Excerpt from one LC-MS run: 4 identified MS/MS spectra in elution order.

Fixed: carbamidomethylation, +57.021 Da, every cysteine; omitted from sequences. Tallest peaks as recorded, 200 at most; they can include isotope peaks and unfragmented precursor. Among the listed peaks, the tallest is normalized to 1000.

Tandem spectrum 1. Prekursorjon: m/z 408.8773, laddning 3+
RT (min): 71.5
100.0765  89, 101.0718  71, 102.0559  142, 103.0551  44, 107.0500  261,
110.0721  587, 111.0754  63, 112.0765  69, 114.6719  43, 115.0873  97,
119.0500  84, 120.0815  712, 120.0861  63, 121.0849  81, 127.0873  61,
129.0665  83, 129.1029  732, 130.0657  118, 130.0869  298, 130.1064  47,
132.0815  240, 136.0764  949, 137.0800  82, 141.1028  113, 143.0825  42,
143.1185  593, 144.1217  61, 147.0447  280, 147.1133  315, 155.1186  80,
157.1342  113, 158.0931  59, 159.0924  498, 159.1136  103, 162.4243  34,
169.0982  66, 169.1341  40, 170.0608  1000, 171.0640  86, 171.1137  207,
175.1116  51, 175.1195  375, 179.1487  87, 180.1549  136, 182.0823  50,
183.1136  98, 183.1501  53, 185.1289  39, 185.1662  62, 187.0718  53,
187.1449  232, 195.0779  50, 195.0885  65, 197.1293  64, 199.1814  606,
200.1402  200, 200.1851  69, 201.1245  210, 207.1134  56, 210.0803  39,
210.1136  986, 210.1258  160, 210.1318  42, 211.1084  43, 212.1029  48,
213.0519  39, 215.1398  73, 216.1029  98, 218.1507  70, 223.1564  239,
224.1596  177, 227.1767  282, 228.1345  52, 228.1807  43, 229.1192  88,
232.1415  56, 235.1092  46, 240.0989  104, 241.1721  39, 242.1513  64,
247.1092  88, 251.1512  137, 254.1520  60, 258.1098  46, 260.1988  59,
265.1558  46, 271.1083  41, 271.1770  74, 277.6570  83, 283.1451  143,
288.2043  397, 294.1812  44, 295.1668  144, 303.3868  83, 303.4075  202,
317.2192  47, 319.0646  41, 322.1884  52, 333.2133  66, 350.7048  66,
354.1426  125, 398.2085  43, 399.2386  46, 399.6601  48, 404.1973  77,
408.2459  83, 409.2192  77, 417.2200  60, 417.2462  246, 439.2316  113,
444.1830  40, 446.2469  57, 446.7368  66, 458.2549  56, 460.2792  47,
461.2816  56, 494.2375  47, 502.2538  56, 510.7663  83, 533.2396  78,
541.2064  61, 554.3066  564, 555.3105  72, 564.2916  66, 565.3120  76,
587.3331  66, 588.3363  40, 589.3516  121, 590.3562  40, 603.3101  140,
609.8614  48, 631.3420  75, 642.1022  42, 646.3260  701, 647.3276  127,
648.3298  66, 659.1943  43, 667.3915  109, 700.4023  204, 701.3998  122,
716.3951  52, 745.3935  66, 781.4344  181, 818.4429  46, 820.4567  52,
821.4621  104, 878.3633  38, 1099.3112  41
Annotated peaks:
| m/z | ion |
|---|---|
| 101.0718 | imm Q |
| 102.0559 | imm E |
| 110.0721 | imm H |
| 111.0754 | imm H 13C |
| 158.0931 | y(1)-NH3+ |
| 159.0924 | imm W |
| 175.1195 | y(1)+ |
| 271.1770 | y(2)-NH3+ |
| 277.6570 | y(4)++ |
| 288.2043 | y(2)+ |
| 399.2386 | y(3)-H2O+ |
| 417.2462 | y(3)+ |
| 446.2469 | y(7)-H2O++ |
| 446.7368 | y(7)-NH3++ |
| 510.7663 | y(8)-H2O++ |
| 541.2064 | b(4)-NH3+ |
| 554.3066 | y(4)+ |
| 555.3105 | y(4)+ 13C |
| 667.3915 | y(5)+ |
| 781.4344 | y(6)+ |
Proposed sequence: WEQNIHELR (0.99)

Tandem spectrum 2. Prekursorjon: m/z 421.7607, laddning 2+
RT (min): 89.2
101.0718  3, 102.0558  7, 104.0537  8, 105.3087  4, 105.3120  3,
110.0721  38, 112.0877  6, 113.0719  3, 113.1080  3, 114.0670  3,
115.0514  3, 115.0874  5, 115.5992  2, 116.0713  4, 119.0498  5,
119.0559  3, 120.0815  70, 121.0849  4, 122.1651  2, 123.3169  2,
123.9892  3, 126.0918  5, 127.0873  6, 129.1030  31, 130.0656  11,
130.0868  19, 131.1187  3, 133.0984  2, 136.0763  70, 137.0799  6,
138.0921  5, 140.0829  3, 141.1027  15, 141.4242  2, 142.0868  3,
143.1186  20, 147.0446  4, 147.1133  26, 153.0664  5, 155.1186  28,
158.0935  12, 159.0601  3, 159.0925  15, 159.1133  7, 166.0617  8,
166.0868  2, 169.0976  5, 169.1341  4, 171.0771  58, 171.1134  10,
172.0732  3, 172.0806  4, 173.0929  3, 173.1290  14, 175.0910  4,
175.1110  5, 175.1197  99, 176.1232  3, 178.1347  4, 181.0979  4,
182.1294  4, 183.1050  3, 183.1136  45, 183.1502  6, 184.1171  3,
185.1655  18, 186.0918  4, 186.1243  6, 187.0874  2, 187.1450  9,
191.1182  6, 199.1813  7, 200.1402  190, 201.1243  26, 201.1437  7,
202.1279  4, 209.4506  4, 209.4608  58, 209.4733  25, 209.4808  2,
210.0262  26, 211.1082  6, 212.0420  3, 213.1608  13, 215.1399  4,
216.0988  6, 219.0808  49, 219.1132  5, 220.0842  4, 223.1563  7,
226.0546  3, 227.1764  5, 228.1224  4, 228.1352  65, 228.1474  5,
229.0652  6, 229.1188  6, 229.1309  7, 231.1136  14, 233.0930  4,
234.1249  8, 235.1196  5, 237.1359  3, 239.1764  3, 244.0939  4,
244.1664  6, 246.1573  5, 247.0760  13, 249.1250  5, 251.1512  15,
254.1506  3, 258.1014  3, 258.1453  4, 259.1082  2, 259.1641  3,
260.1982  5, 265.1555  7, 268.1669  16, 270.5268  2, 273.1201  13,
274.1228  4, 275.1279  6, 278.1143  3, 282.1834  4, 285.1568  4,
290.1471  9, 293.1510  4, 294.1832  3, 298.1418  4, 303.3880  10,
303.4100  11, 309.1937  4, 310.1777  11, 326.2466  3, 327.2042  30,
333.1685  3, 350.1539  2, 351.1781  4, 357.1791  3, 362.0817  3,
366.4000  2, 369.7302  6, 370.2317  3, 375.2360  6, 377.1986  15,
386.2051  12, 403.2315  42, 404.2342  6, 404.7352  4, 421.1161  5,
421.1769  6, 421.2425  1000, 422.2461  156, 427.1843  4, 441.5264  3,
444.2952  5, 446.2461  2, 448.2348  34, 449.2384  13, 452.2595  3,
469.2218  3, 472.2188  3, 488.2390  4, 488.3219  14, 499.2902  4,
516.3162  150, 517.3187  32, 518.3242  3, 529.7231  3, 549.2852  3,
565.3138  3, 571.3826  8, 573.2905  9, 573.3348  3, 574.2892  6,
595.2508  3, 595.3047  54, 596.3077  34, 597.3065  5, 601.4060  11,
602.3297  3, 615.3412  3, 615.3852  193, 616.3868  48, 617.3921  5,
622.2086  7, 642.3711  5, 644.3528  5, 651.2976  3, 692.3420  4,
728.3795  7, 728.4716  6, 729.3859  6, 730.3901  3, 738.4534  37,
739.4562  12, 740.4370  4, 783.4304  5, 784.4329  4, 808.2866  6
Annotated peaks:
| m/z | ion |
|---|---|
| 112.0877 | imm R-NH3 |
| 158.0935 | y(1)-NH3+ |
| 175.1197 | y(1)+ |
| 176.1232 | y(1)+ 13C |
| 185.1655 | internal LV-CO |
| 199.1813 | internal IL-CO |
| 200.1402 | a(2)+ |
| 201.1243 | internal LD-CO |
| 201.1437 | a(2)+ 13C |
| 202.1279 | internal LD-CO 13C |
| 211.1082 | b(2)-NH3+ |
| 213.1608 | internal LV |
| 227.1764 | internal IL |
| 228.1352 | b(2)+ |
| 229.1188 | internal LD |
| 273.1201 | y(2)-NH3+ |
| 274.1228 | y(2)-NH3+ 13C |
| 290.1471 | y(2)+ |
| 309.1937 | b(3)-H2O+ |
| 310.1777 | b(3)-NH3+ |
| 326.2466 | internal LVI |
| 327.2042 | b(3)+ |
| 386.2051 | y(3)-NH3+ |
| 403.2315 | y(3)+ |
| 404.2342 | y(3)+ 13C |
| 499.2902 | y(4)-NH3+ |
| 516.3162 | y(4)+ |
| 517.3187 | y(4)+ 13C |
| 518.3242 | y(4)+ 13C2 |
| 615.3852 | y(5)+ |
| 616.3868 | y(5)+ 13C |
| 617.3921 | y(5)+ 13C2 |
| 728.4716 | y(6)+ |
Proposed sequence: NLVILDR (0.99)

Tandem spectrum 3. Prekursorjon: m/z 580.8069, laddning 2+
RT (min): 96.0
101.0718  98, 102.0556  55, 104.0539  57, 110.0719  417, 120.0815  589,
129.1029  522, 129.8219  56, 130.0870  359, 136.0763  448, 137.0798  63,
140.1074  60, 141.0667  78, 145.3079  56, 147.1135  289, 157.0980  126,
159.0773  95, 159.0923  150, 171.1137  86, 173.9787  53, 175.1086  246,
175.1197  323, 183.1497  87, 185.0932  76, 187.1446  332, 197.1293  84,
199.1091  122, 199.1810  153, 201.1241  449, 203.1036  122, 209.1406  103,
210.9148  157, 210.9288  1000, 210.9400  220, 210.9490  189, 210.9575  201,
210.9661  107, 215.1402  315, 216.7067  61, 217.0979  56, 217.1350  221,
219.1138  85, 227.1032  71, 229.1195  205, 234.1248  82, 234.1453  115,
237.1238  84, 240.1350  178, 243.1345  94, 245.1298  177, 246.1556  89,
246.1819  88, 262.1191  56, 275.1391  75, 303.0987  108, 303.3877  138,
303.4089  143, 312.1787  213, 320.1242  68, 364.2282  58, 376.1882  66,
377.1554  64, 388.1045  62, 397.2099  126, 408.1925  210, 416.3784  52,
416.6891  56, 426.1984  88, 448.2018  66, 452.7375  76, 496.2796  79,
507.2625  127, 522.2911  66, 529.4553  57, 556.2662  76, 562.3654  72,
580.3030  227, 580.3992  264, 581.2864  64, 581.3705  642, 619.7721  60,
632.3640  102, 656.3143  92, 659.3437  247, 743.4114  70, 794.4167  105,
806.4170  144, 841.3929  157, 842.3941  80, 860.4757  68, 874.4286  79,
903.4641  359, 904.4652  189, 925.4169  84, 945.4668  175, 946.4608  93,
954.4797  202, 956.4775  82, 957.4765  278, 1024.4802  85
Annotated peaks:
| m/z | ion |
|---|---|
| 120.0815 | imm F |
| 129.1029 | y(1)-H2O+ |
| 130.0870 | y(1)-NH3+ |
| 136.0763 | imm Y |
| 137.0798 | imm Y 13C |
| 141.0667 | b(2)-H2O+ |
| 147.1135 | y(1)+ |
| 159.0773 | b(2)+ |
| 234.1453 | y(2)+ |
| 240.1350 | b(3)-H2O+ |
| 397.2099 | y(3)+ |
| 408.1925 | internal PFY |
| 496.2796 | y(4)+ |
| 507.2625 | internal VPFY |
| 659.3437 | y(5)+ |
| 806.4170 | y(6)+ |
| 903.4641 | y(7)+ |
| 904.4652 | y(7)+ 13C |
Proposed sequence: GTVPFYVYSK (0.99)

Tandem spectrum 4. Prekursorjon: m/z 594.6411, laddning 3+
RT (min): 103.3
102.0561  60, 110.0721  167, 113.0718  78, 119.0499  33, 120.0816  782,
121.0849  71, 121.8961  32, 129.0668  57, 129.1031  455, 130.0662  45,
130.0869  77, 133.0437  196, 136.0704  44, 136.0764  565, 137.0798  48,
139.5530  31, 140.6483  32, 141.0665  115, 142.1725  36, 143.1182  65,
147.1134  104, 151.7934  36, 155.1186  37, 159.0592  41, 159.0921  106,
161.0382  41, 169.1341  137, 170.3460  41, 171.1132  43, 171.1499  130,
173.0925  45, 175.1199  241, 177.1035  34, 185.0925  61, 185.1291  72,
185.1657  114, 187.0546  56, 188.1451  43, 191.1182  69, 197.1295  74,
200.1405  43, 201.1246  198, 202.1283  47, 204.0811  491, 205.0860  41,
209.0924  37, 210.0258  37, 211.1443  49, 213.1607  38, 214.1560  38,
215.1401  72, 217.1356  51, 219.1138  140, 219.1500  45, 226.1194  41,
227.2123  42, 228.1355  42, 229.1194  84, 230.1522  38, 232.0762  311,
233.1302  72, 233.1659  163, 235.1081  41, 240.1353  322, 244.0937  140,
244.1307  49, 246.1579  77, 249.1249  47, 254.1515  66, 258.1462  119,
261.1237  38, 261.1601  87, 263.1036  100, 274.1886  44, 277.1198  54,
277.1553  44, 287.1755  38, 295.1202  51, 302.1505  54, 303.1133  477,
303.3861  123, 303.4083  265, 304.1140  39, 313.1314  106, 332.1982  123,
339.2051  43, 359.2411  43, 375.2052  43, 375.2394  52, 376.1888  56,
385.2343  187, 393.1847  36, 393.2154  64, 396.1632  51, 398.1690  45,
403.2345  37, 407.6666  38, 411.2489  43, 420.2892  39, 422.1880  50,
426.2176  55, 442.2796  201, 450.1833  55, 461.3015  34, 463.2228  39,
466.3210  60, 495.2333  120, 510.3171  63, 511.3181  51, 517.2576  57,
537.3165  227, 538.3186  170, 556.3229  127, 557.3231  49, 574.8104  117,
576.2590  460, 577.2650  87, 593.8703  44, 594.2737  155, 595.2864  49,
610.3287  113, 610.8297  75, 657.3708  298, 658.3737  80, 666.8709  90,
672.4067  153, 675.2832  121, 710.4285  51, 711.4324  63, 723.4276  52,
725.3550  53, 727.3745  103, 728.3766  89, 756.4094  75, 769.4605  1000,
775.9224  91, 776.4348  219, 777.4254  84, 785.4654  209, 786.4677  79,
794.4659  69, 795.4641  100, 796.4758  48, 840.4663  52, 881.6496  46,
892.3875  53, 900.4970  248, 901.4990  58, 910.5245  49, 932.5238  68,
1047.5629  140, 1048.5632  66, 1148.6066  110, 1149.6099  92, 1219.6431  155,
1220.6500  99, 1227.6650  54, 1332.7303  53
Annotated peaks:
| m/z | ion |
|---|---|
| 120.0816 | imm F |
| 121.0849 | imm F 13C |
| 133.0437 | a(1)+ |
| 175.1199 | y(1)+ |
| 204.0811 | a(2)+ |
| 205.0860 | a(2)+ 13C |
| 232.0762 | b(2)+ |
| 246.1579 | y(2)+ |
| 303.1133 | b(3)+ |
| 304.1140 | b(3)+ 13C |
| 332.1982 | internal AFI |
| 403.2345 | internal AAFI |
| 422.1880 | a(4)+ |
| 442.2796 | y(4)+ |
| 450.1833 | b(4)+ |
| 556.3229 | y(5)+ |
| 557.3231 | y(5)+ 13C |
| 574.8104 | y(10)++ |
| 610.3287 | y(11)++ |
| 610.8297 | y(11)++ 13C |
| 657.3708 | y(6)+ |
| 658.3737 | y(6)+ 13C |
| 666.8709 | y(12)++ |
| 775.9224 | y(14)++ |
| 785.4654 | y(7)+ |
| 786.4677 | y(7)+ 13C |
| 900.4970 | y(8)+ |
| 901.4990 | y(8)+ 13C |
| 1047.5629 | y(9)+ |
| 1048.5632 | y(9)+ 13C |
| 1148.6066 | y(10)+ |
| 1149.6099 | y(10)+ 13C |
| 1219.6431 | y(11)+ |
| 1220.6500 | y(11)+ 13C |
| 1332.7303 | y(12)+ |
Proposed sequence: CAAFIATFDKTNPVAR (0.99)
Likely interfering peptide: GSLYPPLSSIR, 2+, precursor 595.34. Ions: b(3)+ 258.1462, y(3)+ 375.2394, y(6)+ 672.4067, y(7)+ 769.4605, y(8)+ 932.5238

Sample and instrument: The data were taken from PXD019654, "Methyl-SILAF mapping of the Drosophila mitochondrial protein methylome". Origin (species): Drosophila melanogaster. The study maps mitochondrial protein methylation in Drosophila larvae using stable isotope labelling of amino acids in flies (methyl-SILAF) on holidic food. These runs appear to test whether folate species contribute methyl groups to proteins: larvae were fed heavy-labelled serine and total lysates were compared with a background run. The protease used was trypsin. Fragmentation was done with HCD.